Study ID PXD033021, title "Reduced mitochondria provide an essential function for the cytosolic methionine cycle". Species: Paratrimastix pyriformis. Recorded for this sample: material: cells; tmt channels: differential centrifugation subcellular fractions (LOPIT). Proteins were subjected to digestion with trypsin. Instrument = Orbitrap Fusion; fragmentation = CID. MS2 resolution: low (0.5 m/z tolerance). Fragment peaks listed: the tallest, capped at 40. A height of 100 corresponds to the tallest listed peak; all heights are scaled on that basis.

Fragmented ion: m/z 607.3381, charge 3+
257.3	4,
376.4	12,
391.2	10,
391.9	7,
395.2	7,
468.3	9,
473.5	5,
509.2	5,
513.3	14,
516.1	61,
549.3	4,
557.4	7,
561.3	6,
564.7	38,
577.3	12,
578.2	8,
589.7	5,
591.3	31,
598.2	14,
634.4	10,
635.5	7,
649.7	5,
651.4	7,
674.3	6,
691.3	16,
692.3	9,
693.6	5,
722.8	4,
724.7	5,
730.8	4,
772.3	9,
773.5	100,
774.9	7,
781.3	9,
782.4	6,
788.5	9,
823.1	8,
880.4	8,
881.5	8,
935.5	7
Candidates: {"(+229.16)-MAEINFLC(+57.02)VHK(+229.16)": "90%"}
Modifications: a TMT 6/10/11-plex tag on the N-terminus, carbamidomethylation on C8 and a TMT 6/10/11-plex tag on K11
Calculated mass: 1818.9890 Da
Share of listed intensity explained: 14%
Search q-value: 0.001
Precursor neutral mass: 1818.992 Da
Fragment assignments: 513.3 is y2; 376.4 is y1; 788.5 is b5; 772.3 is y4; 468.3 is b6^2; 935.5 is b6; 561.3 is b3; 257.3 is y2^2